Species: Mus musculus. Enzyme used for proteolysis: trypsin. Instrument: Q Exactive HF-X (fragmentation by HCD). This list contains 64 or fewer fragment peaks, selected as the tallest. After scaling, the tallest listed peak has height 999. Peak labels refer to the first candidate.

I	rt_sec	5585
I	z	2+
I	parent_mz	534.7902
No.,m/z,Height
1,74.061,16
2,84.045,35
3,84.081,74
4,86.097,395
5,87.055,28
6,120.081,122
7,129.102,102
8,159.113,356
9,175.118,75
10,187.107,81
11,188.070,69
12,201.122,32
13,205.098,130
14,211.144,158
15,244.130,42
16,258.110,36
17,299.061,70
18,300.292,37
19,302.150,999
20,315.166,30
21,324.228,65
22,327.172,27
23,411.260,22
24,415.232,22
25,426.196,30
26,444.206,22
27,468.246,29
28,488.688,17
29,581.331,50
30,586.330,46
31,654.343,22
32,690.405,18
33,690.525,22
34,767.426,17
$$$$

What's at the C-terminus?
Tryptophan (W).

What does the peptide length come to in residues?
A total of 10 residues.

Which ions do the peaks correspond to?
imm. E-H2O at 84.045, imm. L/I at 86.097, a2 at 159.113, b2 at 187.107, y1 at 205.098, int. PL at 211.144, b3 at 244.130, int. GAE at 258.110, y2 at 302.150, b4 at 315.166, int. PLL at 324.228, y3 at 415.232, b5-H2O at 426.196, b5 at 444.206, b7 at 654.343, b8 at 767.426

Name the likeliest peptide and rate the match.
SVGAEPLLPW (very high)

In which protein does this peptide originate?
5'-3' exoribonuclease 2 (Xrn2, Q9DBR1), residues 884 to 893.